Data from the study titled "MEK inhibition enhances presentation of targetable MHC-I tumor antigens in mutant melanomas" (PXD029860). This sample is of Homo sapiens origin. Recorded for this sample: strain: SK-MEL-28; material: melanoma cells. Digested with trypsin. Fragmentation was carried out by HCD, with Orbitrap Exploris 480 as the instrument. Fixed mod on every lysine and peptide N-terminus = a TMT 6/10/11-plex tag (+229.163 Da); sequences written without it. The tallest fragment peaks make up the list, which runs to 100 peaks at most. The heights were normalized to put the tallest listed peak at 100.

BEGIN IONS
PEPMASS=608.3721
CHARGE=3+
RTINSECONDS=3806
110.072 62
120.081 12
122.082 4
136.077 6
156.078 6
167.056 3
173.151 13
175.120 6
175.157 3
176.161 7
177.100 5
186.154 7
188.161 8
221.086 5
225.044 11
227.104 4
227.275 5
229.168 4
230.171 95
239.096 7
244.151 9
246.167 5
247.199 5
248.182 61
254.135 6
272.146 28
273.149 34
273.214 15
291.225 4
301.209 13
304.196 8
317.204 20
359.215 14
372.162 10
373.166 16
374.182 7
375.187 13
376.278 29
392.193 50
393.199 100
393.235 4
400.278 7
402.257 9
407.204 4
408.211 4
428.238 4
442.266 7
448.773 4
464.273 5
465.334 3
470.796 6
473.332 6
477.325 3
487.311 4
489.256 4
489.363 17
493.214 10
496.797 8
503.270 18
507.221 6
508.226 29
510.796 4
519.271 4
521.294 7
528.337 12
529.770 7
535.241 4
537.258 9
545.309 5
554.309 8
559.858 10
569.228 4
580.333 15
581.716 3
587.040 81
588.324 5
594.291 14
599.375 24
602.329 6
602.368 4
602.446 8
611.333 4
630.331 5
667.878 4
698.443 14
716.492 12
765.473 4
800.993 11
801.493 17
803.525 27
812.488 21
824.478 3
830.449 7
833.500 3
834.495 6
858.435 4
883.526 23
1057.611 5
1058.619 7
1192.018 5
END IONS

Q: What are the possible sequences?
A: {"AVQAVNAHSNILK": "99%"}

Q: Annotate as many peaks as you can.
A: 110.07 (imm(H)); 230.17 (intact tag); 273.21 (a1); 301.21 (b1); 376.28 (y1); 400.28 (b2); 470.80 (y6 2+); 489.36 (y2); 510.80 (b8 2+); 528.34 (b3); 545.31 (b9-H2O 2+); 554.31 (b9 2+); 599.38 (b4); 602.33 (b10-H2O 2+); 602.37 (prec-H2O 3+); 602.45 (y3); 611.33 (b10 2+); 667.88 (b11 2+); 698.44 (b5); 716.49 (y4); 803.53 (y5); 812.49 (b6); 883.53 (b7)

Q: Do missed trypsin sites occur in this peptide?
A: Missed sites: 0.